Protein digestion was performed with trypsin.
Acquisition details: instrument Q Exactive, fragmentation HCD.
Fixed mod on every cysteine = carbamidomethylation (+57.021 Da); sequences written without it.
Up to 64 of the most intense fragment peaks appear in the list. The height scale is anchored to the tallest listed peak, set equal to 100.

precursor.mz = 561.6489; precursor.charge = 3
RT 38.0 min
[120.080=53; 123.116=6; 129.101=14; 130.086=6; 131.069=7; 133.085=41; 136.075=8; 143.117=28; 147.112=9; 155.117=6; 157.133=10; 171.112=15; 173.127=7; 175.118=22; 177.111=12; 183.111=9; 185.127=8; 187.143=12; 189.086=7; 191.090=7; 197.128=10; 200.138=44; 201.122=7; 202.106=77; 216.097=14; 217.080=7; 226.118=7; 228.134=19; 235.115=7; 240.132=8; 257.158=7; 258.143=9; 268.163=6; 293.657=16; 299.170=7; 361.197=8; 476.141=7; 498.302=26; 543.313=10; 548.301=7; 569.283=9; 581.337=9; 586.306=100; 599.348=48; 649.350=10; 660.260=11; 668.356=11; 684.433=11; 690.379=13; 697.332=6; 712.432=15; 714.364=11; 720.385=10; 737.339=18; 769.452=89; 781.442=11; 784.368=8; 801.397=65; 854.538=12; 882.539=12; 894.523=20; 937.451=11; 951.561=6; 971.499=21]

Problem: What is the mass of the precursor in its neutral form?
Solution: (m/z − 1.00728) × 3 = 1681.925 Da.

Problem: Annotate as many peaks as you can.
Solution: y(1) = 175.118, y(2) = 361.197, y(4) = 586.306, y(4)++ = 293.657, y(5) = 714.364, y(6) = 801.397, y(8) = 971.499, b(4) = 498.302, b(5) = 599.348, b(6) = 712.432, b(7) = 769.452, b(8) = 882.539, y(4)-NH3 = 569.283, y(5)-NH3 = 697.332, y(6)-NH3 = 784.368, b(5)-H2O = 581.337, b(9)-H2O = 951.561, a(6) = 684.433, a(8) = 854.538, int. IG-CO = 143.117, int. IG = 171.112, int. IS-CO = 173.127, int. IS-H2O = 183.111, int. DT-CO = 189.086, int. IS = 201.122, int. SQ = 216.097, int. DT = 217.080, int. QP = 226.118, int. GIS-H2O = 240.132, int. GIS = 258.143

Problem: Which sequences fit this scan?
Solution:
- RLLDTIGISQPQWR	99%

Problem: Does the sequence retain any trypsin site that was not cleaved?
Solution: Count: 1. Location: after R1.

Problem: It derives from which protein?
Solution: Multifunctional protein CAD (CAD, P27708), residues 1053 to 1066.